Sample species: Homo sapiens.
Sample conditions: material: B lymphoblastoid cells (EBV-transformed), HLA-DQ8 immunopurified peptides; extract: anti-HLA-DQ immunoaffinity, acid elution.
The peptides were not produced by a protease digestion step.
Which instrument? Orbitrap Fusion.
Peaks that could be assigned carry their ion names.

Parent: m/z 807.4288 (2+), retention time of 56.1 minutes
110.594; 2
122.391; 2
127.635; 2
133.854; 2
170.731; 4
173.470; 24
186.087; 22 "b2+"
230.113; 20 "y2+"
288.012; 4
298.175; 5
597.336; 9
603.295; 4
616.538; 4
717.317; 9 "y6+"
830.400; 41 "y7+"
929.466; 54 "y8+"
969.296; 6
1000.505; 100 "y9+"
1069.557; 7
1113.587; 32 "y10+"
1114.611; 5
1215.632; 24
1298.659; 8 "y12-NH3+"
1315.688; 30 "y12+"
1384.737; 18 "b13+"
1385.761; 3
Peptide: GQITTIAVLDRESPN
Est. probability: 0.99
Modifications: none | Monoisotopic mass: 1612.8420 Da | Precursor error: +0.6 ppm | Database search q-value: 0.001 | Protein match: Cadherin-2 (CDH2, P19022) | Stretches of unproven order: G1-Q2, D10-S13, P14-N15